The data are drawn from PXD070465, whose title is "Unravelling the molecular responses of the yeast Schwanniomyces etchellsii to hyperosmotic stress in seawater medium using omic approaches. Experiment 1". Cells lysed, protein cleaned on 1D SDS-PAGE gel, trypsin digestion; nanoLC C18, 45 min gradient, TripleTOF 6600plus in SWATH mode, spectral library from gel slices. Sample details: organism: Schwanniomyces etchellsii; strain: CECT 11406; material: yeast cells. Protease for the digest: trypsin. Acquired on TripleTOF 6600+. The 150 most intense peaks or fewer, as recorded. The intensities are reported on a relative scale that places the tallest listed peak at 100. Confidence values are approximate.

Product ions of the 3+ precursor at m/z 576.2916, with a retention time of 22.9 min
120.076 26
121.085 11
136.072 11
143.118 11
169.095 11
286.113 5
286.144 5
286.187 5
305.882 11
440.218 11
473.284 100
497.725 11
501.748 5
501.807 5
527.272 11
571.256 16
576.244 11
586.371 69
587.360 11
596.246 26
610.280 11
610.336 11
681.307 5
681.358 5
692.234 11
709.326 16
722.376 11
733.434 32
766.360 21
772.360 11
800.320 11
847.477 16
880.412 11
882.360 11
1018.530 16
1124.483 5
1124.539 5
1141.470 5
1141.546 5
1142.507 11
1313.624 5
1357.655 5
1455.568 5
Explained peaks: 473.28 = y4, 586.37 = y5, 733.43 = y6, 847.48 = y7, 1018.53 = y9, 596.25 = b7, 709.33 = b8, 766.36 = b9, 497.73 = b11^2, 571.26 = b12^2, 722.38 = y14-H2O^2, 1124.48 = b12-NH3, 286.11 = internal GNN
Plausible peptides: {"GAHSGEGLGNNFLANIR": 0.90}
Mods: none
Chemical formula: C73H115N25O24
Calculated mass: 1725.8547 Da
Mass error: -1.0 ppm
Explained intensity: 56%
Bonds covered: 7 of 16
Residues the ladder does not order: G1-G7, A14-R17